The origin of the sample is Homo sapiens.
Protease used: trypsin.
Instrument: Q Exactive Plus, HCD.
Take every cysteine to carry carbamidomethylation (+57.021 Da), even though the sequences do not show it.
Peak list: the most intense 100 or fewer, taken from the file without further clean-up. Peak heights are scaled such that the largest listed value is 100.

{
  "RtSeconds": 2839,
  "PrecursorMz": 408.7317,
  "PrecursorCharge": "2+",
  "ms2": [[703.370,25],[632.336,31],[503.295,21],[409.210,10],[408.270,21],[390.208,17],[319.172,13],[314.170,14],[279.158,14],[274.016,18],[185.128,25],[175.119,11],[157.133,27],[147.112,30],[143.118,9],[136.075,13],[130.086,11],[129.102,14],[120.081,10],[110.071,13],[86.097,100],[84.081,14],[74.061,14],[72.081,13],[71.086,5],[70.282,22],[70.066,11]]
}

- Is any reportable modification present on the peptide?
  No, none to report.

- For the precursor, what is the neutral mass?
  815.449 Da, obtained as 2 × (m/z − 1.00728).

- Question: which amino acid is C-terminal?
  That is arginine (R).

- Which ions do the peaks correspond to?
  86.10	Imm-L/I
157.13	a2
175.12	y1
185.13	b2
314.17	b3
319.17	y3
390.21	y4
503.30	y5
632.34	y6
703.37	y7

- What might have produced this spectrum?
  LAELAGSR
How sure: 99%
Competing matches: none

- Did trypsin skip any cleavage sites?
  Missed cleavages: none.

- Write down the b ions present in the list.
  b2 and b3.

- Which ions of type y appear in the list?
  y1, y3, y4, y5, y6 and y7.